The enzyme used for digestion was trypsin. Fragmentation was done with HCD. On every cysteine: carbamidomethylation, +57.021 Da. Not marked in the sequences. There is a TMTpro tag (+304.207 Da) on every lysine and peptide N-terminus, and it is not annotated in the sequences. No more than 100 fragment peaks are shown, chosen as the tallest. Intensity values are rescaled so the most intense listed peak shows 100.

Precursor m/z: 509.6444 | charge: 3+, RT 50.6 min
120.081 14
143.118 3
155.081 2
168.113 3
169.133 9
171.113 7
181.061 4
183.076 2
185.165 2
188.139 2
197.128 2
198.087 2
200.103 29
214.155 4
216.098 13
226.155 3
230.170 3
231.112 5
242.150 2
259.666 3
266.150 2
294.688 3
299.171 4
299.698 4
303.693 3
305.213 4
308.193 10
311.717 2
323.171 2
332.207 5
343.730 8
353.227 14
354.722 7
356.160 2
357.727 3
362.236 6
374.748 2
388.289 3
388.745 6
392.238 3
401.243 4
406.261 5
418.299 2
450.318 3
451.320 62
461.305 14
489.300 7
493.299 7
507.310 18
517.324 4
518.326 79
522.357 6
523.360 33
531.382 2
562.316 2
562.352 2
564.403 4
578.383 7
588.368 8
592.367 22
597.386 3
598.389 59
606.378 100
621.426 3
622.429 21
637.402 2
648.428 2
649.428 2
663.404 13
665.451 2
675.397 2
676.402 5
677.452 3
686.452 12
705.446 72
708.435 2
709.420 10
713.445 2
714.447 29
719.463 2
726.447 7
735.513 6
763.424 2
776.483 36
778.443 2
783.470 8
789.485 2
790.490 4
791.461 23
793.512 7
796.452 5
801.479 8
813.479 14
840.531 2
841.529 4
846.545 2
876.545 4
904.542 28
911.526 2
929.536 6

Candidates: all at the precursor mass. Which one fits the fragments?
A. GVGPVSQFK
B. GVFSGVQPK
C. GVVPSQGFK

A = GVGPVSQFK. Per candidate, the matched b and y ions number 11 for A, 3 for B and 8 for C.

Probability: 0.99
Labelled peaks:
- y1 +K, 451.32
- y2 +F, 598.39
- y2^2, 299.70
- y3 +Q, 726.45
- y4 +S, 813.48
- b1 +G, 362.24
- b2 +V, 461.31
- b3 +G, 518.33
- b5 +PV, 714.45
- b6 +S, 801.48
- b7 +Q, 929.54
- y3-18, 708.44
- y3-17, 709.42
- y4-17, 796.45
- b6-18, 783.47
- b7-18, 911.53
- a5, 686.45
- F immonium, 120.08
- intact tag, 305.21